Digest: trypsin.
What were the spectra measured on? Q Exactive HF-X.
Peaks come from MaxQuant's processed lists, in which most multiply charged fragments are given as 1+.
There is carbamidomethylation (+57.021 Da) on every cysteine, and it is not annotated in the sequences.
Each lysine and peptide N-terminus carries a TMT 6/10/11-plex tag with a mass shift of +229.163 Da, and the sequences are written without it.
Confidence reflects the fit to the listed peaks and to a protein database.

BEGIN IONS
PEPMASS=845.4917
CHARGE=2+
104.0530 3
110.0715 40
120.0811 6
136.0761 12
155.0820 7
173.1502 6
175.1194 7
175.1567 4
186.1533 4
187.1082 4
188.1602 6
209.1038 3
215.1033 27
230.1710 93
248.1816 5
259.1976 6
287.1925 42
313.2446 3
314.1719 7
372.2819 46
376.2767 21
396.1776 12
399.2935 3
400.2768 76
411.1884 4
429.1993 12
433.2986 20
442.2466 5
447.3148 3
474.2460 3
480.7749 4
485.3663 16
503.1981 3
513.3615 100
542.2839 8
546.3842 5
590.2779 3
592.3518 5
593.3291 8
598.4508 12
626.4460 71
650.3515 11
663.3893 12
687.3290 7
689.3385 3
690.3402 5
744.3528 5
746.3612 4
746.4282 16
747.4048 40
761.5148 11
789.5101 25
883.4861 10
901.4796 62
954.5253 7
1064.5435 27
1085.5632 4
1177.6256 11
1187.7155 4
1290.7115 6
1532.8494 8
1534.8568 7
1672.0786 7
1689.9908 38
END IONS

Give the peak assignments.
376.2767,y1 +K
433.2986,y2 +G
593.3291,y3 +C
650.3515,y4 +G
747.4048,y5 +P
901.4796,y7 +GP
1064.5435,y8 +Y
1177.6256,y9 +L
1290.7115,y10 +L
287.1925,b1 +G
400.2768,b2 +I
513.3615,b3 +L
626.4460,b4 +L
789.5101,b5 +Y
259.1976,a1
372.2819,a2
485.3663,a3
598.4508,a4
761.5148,a5
1689.9908,prec
155.0820,GP internal
136.0761,immonium Y
230.1710,tag ion

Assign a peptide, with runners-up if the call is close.
1. GILLYGPPGCGK [near certain, 99%]

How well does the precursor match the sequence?
The error is -0.1 ppm relative to the theoretical m/z of 845.4917.